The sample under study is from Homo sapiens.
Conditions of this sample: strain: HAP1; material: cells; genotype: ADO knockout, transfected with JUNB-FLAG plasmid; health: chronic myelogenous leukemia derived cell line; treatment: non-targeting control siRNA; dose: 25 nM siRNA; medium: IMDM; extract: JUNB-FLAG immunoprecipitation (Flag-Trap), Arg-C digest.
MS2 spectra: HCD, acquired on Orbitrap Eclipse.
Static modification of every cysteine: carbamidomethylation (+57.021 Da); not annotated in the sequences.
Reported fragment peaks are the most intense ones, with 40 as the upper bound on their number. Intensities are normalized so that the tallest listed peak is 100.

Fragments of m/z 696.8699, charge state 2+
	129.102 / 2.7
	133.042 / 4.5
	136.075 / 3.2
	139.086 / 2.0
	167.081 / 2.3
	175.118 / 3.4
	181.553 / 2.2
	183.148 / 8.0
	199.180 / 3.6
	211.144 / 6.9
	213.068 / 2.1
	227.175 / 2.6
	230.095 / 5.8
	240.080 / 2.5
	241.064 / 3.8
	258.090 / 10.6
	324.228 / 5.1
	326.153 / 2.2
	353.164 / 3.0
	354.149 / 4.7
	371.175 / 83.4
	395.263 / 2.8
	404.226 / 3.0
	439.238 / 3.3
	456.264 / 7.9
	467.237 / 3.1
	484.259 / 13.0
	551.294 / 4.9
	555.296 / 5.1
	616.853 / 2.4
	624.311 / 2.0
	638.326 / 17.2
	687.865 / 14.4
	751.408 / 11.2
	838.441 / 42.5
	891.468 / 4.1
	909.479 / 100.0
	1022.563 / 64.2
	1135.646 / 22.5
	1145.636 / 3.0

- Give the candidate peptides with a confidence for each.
  CPIIASLSFGATR (confidence 99%)

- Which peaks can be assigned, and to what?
  y9 909.479, b3 371.175, y10 1022.563, y8 838.441, y11 1135.646, y6 638.326, parent-H2O 2+ 687.865, b4 484.259, y7 751.408, b2 258.090, int. PI-CO 183.148, a4 456.264, int. PI 211.144, a2 230.095, int. PII 324.228, b5 555.296, y5 551.294, a1 133.042, y9-H2O 891.468, int. II-CO 199.180, y1 175.118, b3-H2O 353.164, y4 404.226, int. PIIA 395.263, int. II 227.175, b2-H2O 240.080, y12 2+ 616.853, b6-H2O 624.311

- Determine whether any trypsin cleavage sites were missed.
  Missed cleavages: none.

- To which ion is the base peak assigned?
  The peak at m/z 909.479 is assigned to y9, which represents the last 9 residues (ASLSFGATR), charge 1+.

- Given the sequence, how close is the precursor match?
  Calc. m/z 696.8688, error +1.5 ppm.